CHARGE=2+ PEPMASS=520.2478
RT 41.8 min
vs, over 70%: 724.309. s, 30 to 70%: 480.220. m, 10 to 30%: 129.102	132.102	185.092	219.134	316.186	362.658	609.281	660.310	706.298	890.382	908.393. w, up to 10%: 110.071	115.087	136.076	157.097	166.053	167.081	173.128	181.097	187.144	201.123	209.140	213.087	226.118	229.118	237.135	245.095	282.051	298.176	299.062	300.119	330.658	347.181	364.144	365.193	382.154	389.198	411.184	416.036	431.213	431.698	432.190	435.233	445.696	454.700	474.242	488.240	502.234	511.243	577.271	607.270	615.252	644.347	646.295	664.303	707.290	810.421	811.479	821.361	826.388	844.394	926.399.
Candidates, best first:
1) M(ox)PHVQDPSL, 0.99
Formula: C44H70N12O15S; Calculated mass: 1038.4804 Da; Bonds covered: 6 of 8; Protein's organism: Homo sapiens; Measured neutral mass: 1038.481 Da; Order taken from the database: M1-P2, V4-Q5
Peak assignments: 110.071 (imm(H)); 132.102 (y1); 157.097 (int(PS-CO)); 167.081 (int(PS-H2O)); 181.097 (b2-CH4SO); 185.092 (int(PS)); 201.123 (y2-H2O); 209.140 (int(HV-CO)); 213.087 (int(DP)); 219.134 (y2); 237.135 (int(HV)); 245.095 (b2); 298.176 (y3-H2O); 300.119 (int(DPS)); 316.186 (y3); 362.658 (b6 2+); 364.144 (b3-H2O); 365.193 (int(HVQ)); 382.154 (b3); 389.198 (y7-H2O 2+); 411.184 (b7 2+); 431.213 (y4); 445.696 (b8-H2O 2+); 454.700 (b8 2+); 480.220 (int(HVQD)); 511.243 (parent-H2O 2+); 577.271 (int(PHVQD)); 609.281 (b5); 660.310 (b6-CH4SO); 706.298 (b6-H2O); 724.309 (b6); 821.361 (b7); 844.394 (b8-CH4SO); 890.382 (b8-H2O); 908.393 (b8)

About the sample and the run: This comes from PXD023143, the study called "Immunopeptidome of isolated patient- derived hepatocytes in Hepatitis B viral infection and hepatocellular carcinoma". Derived from Homo sapiens. Sample details: extract: HLA-I bound peptides (immunoprecipitation). The samples were not digested with a protease. The peptide ions were fragmented by HCD; the mass spectrometer was Orbitrap Fusion Lumos.